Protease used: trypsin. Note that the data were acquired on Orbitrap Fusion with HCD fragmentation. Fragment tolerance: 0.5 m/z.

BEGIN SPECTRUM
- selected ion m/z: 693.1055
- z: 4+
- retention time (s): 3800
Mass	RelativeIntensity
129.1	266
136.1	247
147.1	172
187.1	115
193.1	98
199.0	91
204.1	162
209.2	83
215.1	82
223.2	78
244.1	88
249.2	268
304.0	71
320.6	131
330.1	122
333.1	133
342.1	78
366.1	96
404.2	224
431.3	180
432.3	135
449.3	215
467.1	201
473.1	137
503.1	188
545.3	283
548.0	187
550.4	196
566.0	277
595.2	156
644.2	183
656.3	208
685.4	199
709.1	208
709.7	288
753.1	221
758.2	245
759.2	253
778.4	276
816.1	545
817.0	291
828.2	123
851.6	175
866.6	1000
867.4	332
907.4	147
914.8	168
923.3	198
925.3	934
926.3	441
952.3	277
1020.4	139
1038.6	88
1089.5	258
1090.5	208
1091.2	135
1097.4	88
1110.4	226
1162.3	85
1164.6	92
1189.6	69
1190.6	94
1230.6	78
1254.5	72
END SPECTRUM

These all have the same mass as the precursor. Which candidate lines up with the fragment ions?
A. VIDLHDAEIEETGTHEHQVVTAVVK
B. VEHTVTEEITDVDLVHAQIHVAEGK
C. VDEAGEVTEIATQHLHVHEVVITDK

B, which is VEHTVTEEITDVDLVHAQIHVAEGK.

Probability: 0.99
Assigned peaks:
- y1-H2O, 129.1
- y1, 147.1
- y2-NH3, 187.1
- y2, 204.1
- y6²⁺, 320.6
- y3, 333.1
- b3, 366.1
- y4, 404.2
- b4, 467.1
- y13³⁺, 473.1
- y5, 503.1
- y10²⁺, 545.3
- y13²⁺, 709.1
- y15²⁺, 816.1
- y16²⁺, 866.6
- b8-H2O, 907.4
- y17²⁺, 923.3
- b8, 925.3
- b8 13C, 926.3
- y9, 952.3
- b9-H2O, 1020.4
- b9, 1038.6
- y10, 1089.5
- y10 13C, 1090.5
- b11, 1254.5